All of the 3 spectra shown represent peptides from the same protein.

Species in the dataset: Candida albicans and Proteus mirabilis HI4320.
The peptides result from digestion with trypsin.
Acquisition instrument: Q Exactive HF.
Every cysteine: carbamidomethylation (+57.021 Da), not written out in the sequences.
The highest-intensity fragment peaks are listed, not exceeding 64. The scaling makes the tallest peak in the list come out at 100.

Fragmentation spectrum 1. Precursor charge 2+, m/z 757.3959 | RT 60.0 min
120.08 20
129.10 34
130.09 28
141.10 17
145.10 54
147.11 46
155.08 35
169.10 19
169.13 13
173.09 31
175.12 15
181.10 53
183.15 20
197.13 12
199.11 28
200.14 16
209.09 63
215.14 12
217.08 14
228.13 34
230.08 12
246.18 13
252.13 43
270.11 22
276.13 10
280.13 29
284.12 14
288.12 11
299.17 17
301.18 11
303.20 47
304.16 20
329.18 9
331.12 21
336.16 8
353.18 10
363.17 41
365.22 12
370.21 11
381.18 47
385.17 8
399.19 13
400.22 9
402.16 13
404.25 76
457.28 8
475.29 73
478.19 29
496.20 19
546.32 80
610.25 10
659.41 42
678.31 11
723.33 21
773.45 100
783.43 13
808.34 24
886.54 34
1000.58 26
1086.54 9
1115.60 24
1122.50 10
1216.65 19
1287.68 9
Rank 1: EPATDNINLAATGVK - 0.99
Assignments:
773.45,y8
546.32,y6
404.25,y4
475.29,y5
209.09,b2-H2O
145.10,AT-CO internal
381.18,b4-H2O
303.20,y3
147.11,y1
659.41,y7
155.08,AT-H2O internal
228.13,NI internal
886.54,y9
129.10,y1-H2O
173.09,AT internal
280.13,b3-H2O
130.09,y1-NH3
199.11,a2
1000.58,y10
1115.60,y11
270.11,ATD-H2O internal
723.33,b7-H2O
331.12,TDN internal
1216.65,y12
496.20,b5-H2O
169.10,PA internal
141.10,PA-CO internal
299.17,NLA internal
200.14,NI-CO internal
217.08,TD internal
399.19,b4
246.18,y2
402.16,ATDN internal
230.08,DN internal
370.21,NLAA internal
288.12,ATD internal
610.25,b6-H2O
1287.68,y13
329.18,ATGV internal
385.17,PATD internal
457.28,y5-H2O

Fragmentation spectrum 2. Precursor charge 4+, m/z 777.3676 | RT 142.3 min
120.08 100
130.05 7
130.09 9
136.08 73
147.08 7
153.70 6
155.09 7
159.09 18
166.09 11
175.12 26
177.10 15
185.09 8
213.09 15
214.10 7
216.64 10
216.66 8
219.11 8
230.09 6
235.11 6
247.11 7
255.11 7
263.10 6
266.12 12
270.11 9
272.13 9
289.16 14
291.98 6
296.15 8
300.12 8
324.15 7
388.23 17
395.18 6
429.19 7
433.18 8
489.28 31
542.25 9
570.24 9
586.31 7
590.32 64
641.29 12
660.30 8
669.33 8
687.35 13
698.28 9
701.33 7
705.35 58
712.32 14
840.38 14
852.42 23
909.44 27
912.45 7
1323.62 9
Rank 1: VM[Oxidation]WHAAQIAEAIHQYGPDYGFDTTVNR - 0.99
Assignments:
120.08,immonium F
136.08,immonium Y
590.32,y5
705.35,y6
489.28,y4
909.44,y8
175.12,y1
852.42,y7
159.09,immonium W
388.23,y3
213.09,PD internal
840.38,b7
712.32,b6
289.16,y2
687.35,y6-H2O
266.12,HQ internal
641.29,b5
272.13,y2-NH3
570.24,b4
542.25,a4
270.11,GPD internal
185.09,PD-CO internal
219.11,a2
669.33,b12(2+)
247.11,b2
429.19,HQY internal
395.18,WHA internal
235.11,FD-CO internal
263.10,FD internal

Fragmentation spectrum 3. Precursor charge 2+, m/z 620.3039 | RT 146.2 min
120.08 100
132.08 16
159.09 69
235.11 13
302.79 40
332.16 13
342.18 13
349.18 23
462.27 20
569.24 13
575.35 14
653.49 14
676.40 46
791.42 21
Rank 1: FDWDTLISSR - 0.99
Assignments:
120.08,immonium F
159.09,immonium W
676.40,y6
349.18,y3
791.42,y7
462.27,y4
575.35,y5
235.11,a2
332.16,y3-NH3

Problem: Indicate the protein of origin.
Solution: Glutathione reductase (gor, B4EZ75, Proteus mirabilis).

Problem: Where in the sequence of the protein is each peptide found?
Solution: VMWHAAQIAEAIHQYGPDYGFDTTVNR (52-78), FDWDTLISSR (79-88), EPATDNINLAATGVK (264-278).

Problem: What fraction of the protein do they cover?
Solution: 12% of the sequence (52 out of 450 residues).